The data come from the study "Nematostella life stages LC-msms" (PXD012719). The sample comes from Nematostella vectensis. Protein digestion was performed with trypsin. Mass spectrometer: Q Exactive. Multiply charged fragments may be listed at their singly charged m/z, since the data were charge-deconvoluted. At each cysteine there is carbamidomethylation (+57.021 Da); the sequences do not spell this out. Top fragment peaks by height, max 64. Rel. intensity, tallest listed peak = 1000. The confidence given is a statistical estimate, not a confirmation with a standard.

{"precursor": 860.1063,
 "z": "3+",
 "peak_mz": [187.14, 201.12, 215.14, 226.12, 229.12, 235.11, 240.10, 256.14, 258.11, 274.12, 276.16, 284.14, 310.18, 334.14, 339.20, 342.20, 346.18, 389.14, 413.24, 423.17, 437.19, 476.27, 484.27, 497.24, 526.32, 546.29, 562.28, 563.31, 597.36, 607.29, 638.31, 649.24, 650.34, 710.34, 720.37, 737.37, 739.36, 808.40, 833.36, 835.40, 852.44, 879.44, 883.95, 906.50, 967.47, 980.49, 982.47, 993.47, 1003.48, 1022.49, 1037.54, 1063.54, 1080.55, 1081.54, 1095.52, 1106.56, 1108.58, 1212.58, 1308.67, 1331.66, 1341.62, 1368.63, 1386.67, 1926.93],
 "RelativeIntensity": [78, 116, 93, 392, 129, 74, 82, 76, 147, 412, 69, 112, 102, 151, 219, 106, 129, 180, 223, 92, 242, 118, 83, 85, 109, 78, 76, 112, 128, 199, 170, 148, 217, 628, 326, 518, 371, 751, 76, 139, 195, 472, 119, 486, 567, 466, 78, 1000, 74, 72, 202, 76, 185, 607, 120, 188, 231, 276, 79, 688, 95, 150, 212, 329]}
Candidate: FADLVSSAETLLPQLPWPSSYEK - 90%
Chemical formula: C120H180N26O37
Theoretical neutral mass: 2577.3003 Da
Precursor error: -1.2 ppm
Share of listed intensity explained: 22%
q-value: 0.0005
Protein: Dipeptidyl peptidase 3 (dpp3, A7RZW4)
Neutral mass: 2577.297 Da
Order not fixed by the main ion series: F1-D3, L4-V5, S6-L12, P13-Q14, P16-W17, P18-Y21, E22-K23
Identified fragments:
mz,ion
993.47,y8
1331.66,y11
710.34,y6
339.20,int. LPQ
1106.56,y9
334.14,b3
497.24,y8++
546.29,b5
1003.48,b10-H2O
276.16,y2